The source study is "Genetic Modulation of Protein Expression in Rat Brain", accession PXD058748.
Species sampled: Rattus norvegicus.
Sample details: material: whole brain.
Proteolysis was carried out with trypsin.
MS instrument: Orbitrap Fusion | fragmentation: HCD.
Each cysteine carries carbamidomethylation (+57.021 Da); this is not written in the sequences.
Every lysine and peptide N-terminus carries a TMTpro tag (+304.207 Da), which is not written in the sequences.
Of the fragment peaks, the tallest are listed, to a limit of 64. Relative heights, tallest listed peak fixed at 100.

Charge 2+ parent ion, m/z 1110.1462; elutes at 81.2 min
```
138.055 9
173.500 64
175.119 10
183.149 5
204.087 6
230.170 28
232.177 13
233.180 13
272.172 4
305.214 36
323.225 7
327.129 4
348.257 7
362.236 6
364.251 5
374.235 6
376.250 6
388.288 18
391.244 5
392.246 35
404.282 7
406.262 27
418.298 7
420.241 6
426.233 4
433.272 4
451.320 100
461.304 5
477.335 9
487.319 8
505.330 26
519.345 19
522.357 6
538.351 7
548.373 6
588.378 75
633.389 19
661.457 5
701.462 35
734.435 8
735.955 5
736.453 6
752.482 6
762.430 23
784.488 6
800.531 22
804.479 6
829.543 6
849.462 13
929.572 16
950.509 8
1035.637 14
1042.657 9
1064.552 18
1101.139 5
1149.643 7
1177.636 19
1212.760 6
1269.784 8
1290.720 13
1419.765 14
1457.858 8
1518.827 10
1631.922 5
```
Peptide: SIQESTGGIIEVLHK (prob. 0.99)
Molecular formula: C86[13C]14H169N21[15N]4O30
Precursor mass error: -1.8 ppm
Explained intensity: 61%
Cleavages seen: 14 of 14
From protein: Peroxisomal multifunctional enzyme type 2 (Hsd17b4, P97852)
Protein's organism: Rattus norvegicus
What each peak is: whole tag at 305.21, a1 at 364.25, b1 at 392.25, y1 at 451.32, a2 at 477.34, b2-H2O at 487.32, b2 at 505.33, y2 at 588.38, b3 at 633.39, y3 at 701.46, a4 at 734.44, b4 at 762.43, y4 at 800.53, b5 at 849.46, y5 at 929.57, b6 at 950.51, y6 at 1042.66, b8 at 1064.55, precursor-H2O++ at 1101.14, a9 at 1149.64, b9 at 1177.64, y8 at 1212.76, y9 at 1269.78, b10 at 1290.72, b11 at 1419.77, y11 at 1457.86, b12 at 1518.83, b13 at 1631.92